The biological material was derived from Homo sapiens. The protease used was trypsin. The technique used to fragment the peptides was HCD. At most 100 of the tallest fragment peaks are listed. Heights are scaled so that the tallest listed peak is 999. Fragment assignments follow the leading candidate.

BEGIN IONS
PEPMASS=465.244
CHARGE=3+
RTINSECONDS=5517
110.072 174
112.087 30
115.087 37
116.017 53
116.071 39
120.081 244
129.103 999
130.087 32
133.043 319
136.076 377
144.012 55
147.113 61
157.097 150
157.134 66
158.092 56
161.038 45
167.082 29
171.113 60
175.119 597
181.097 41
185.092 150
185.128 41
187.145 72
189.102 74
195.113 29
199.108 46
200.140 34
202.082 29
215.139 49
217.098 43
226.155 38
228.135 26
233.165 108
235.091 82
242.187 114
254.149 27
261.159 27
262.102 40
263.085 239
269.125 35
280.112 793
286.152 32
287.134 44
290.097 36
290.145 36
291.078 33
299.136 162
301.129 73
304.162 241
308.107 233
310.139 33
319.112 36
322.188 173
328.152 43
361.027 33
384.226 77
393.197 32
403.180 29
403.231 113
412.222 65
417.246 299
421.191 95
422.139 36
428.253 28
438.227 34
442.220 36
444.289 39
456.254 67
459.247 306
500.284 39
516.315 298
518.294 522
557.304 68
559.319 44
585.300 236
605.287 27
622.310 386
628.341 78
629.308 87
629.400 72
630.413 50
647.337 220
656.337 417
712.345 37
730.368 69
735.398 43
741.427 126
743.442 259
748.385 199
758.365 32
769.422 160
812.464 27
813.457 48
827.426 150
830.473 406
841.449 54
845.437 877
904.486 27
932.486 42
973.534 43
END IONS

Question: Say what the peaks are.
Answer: y_1+ +R (175.119); y_2+ +E (304.162); y_3+ +L (417.246); y_4+ +T (518.294); y_5+ +E (647.337); y_6+ +T (748.385); y_7+ +P (845.437); y_8+ +K (973.534); b_2+ +C(cam)F (308.107); b_3+ +I (421.191); y_1-NH3+ (158.092); y_2-H2O+ (286.152); y_2-NH3+ (287.134); y_4-H2O+ (500.284); y_7-H2O+ (827.426); b_2-H2O+ (290.097); b_3-H2O+ (403.180); b_5-NH3+ (629.308); a_1+ (133.043); a_2+ (280.112); a_3+ (393.197); int(PT-CO) (171.113); int(PT-H2O) (181.097); int(TL-CO) (187.145); int(PT) (199.108); int(TL) (215.139); int(KP) (226.155); int(FI-CO) (233.165); int(IK) (242.187); int(FI) (261.159); int(PTE-H2O) (310.139); int(PTE) (328.152); immonium R-NH3 (112.087); immonium F (120.081)

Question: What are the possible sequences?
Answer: C(cam)FIKPTETLER [99%]

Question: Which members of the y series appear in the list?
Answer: y1, y2, y3, y4, y5, y6, y7 and y8.